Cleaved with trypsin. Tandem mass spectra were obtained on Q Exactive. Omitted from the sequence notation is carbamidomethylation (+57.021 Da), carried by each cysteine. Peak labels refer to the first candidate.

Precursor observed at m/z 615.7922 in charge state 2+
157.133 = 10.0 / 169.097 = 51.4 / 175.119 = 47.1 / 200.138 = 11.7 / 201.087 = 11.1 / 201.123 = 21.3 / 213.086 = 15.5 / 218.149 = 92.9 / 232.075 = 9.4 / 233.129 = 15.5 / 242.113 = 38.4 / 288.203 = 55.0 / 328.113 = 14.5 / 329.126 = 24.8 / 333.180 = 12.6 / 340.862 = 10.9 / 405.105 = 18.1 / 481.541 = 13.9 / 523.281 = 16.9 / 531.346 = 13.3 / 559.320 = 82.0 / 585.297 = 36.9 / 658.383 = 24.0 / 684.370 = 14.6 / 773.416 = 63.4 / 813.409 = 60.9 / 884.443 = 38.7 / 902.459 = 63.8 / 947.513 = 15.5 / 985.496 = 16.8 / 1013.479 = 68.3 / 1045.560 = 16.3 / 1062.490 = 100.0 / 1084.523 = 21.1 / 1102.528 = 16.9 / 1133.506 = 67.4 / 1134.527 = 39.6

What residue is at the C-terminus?
R = arginine.

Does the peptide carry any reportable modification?
No, none.

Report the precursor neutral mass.
1229.570 Da, from (m/z − 1.00728) × 2.

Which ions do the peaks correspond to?
y(1) +R at 175.119 | y(2) +L at 288.203 | y(5) +AAE at 559.320 | y(6) +V at 658.383 | y(7) +D at 773.416 | y(8) +E at 902.459 | y(9) +C at 1062.490 | b(2) +PA at 169.097 | b(3) +C at 329.126 | y(8)-H2O at 884.443 | internal AE at 201.087 | internal AC at 232.075 | internal CED at 405.105

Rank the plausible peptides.
1. PACEDVAAELR (0.98)

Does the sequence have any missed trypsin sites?
No site was missed.

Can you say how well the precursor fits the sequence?
That is an error of -1.0 ppm, since the calculated m/z is 615.7928.

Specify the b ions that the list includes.
b2 and b3.

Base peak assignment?
The peak at m/z 1062.490 is assigned to y(9), which represents the last 9 residues (CEDVAAELR), charge 1+.